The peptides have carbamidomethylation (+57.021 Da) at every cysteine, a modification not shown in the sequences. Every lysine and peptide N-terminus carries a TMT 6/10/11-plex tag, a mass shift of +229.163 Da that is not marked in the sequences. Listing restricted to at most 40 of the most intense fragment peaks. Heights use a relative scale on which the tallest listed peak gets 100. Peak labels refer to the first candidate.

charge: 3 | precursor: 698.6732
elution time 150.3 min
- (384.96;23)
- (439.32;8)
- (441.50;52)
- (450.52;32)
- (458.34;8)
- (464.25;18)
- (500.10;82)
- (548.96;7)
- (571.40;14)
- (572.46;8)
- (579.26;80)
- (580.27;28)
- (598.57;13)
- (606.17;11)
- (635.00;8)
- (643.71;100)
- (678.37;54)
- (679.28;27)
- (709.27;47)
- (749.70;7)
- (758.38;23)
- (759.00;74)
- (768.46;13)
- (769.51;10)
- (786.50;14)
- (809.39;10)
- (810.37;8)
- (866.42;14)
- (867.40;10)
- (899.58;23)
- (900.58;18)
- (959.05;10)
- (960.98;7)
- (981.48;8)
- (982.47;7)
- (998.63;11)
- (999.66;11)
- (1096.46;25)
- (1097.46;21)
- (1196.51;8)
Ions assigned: 450.52 b6(2+), 458.34 b2, 464.25 y3, 500.10 b7(2+), 571.40 b3, 579.26 y4, 580.27 y4 iso1, 598.57 y10(2+), 643.71 b10(2+), 678.37 y5, 679.28 y5 iso1, 709.27 b11(2+), 749.70 b12-H2O(2+), 758.38 b12(2+), 768.46 b5-H2O, 786.50 b5, 809.39 y6, 866.42 y7, 899.58 b6, 981.48 y8, 998.63 b7, 1096.46 y9, 1097.46 y9 iso1
Peptide candidates:
#1 EVLQSLVDDGMVDCER [0.99]
Mods: only the fixed ones
Chemical formula: C83[13C]4H145N22[15N]O32S2
Calculated monoisotopic mass: 2092.9972 Da
Precursor mass error: +0.3 ppm
Matched intensity: 71%
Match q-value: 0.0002
Measured neutral mass: 2092.998 Da
Order not shown by the fragments: E1-V2, Q4-S5, C14-R16

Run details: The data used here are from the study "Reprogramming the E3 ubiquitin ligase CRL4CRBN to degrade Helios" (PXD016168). This one is from Homo sapiens. The sample: run type: fraction series; strain: Jurkat; material: cells; health: T-cell acute lymphoblastic leukemia cell line; time: 4 hours; tmt channels: vehicle (DMSO) x3, ALV1 1 µM, ALV2 1 µM; fraction: 15. The proteins underwent trypsin digestion. Mass spectrometer: Orbitrap Fusion Lumos. Fragmentation method: CID. MS2 resolution: low (0.5 m/z tolerance).